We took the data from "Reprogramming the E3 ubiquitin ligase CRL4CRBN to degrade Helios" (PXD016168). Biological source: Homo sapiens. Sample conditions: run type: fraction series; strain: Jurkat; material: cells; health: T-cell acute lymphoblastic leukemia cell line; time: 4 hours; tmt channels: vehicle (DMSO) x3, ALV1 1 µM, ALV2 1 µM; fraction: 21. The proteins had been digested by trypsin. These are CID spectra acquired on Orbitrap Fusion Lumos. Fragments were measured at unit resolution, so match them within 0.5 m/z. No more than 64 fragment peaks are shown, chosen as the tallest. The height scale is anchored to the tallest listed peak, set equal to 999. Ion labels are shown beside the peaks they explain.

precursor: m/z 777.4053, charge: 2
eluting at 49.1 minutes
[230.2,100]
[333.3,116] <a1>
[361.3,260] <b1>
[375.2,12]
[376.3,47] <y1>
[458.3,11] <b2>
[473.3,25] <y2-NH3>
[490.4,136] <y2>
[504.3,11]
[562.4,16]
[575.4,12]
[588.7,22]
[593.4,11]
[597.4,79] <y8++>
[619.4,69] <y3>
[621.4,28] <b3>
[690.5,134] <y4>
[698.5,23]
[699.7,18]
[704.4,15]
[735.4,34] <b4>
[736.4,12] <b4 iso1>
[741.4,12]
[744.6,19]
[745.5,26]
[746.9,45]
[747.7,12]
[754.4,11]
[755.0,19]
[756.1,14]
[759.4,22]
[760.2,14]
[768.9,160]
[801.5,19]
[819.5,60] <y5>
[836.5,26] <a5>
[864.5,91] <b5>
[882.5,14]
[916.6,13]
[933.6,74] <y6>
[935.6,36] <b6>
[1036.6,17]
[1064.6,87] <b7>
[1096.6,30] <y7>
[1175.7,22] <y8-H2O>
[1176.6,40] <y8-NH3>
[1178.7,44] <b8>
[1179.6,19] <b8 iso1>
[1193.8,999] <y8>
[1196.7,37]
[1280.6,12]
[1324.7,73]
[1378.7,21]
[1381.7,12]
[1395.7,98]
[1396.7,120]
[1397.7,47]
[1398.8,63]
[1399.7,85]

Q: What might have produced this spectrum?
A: (+229.16)-MPYNEAENK(+229.16)
Match confidence: very high, 99%

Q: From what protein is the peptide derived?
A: tRNA dimethylallyltransferase (TRIT1, Q9H3H1), residues 383 to 391.